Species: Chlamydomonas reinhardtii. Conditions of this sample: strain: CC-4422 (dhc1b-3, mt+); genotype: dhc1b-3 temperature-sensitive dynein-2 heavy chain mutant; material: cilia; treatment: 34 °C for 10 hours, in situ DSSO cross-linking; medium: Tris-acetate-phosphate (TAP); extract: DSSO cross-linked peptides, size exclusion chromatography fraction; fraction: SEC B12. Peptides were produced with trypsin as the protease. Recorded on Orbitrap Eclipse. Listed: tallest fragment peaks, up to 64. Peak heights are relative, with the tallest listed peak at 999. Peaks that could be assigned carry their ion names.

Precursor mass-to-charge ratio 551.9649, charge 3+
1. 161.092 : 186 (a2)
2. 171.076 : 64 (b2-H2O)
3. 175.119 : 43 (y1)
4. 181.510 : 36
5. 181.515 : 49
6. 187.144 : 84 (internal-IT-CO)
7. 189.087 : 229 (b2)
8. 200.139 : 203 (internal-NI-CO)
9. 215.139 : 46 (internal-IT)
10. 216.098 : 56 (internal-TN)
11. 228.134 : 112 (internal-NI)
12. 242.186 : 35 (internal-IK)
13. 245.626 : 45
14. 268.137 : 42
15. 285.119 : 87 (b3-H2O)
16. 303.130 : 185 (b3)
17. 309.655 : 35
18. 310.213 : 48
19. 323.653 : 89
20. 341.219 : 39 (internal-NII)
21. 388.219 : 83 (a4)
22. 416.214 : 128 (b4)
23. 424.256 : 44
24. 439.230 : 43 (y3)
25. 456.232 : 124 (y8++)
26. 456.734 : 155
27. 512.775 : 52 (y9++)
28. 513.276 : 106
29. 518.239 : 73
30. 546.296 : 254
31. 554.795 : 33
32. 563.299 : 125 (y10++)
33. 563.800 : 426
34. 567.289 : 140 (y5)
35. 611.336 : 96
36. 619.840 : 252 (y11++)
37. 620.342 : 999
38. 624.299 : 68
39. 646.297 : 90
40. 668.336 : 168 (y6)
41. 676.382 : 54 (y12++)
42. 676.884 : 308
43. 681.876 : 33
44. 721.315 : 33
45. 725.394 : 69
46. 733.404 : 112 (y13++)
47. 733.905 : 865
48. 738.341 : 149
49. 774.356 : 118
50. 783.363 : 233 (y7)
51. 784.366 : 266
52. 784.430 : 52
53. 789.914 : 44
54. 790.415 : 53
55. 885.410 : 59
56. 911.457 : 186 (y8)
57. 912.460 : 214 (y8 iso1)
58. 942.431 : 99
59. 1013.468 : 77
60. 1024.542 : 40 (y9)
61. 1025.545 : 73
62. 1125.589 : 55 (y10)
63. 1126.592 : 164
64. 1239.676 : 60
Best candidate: STNIITIKDTGATYR
Reliability: high
Not ruled out: none in contention
PTMs: none
Elemental formula: C71H120N20O25
Calculated mass: 1652.8733 Da
Bonds covered: 11 of 14
Source protein: Uncharacterized protein (CHLRE_07g321400v5, A0A2K3DJ22)
Location: 1140-1154
Species: Chlamydomonas reinhardtii
Observed mass: 1652.873 Da
Order not shown by the fragments: S1-T2, G11-A12, T13-Y14